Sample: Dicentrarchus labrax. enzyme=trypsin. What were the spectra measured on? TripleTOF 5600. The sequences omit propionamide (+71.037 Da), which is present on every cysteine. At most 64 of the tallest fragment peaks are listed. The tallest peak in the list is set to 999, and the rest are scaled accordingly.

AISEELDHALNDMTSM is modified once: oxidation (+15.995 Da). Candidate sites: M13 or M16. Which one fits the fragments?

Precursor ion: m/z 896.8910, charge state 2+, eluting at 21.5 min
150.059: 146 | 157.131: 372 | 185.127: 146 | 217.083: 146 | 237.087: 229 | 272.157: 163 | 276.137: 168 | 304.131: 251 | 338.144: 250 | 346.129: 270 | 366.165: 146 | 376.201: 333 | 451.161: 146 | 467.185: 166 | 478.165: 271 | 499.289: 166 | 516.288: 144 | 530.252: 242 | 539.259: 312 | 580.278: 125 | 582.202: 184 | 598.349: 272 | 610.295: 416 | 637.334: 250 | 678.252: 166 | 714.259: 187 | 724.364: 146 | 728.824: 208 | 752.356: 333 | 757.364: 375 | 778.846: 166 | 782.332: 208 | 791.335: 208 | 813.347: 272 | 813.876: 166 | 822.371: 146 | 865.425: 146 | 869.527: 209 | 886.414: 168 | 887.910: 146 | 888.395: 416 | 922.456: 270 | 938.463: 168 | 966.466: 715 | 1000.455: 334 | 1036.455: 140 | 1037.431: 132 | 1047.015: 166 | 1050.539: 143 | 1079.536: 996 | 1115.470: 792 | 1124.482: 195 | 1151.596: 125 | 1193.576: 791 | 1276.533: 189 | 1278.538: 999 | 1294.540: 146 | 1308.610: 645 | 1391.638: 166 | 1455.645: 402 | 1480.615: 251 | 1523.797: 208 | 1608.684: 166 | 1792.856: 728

Localization to M13 is in line with y2 at 237.087, y3 at 338.144 and b13 at 1455.645; localization to M16 is not. Modified at M13: AISEELDHALNDM(ox)TSM.

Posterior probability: 99%
Fragment assignments:
m/z 150.059: y1
m/z 237.087: y2
m/z 338.144: y3
m/z 185.127: b2
m/z 272.157: b3
m/z 530.252: b5
m/z 966.466: b9
m/z 1079.536: b10
m/z 1193.576: b11
m/z 1308.610: b12
m/z 1455.645: b13
m/z 778.846: b14^2+
m/z 822.371: b15^2+
m/z 1391.638: b13-CH4SO
m/z 813.347: b15-H2O^2+
m/z 157.131: a2
m/z 938.463: a9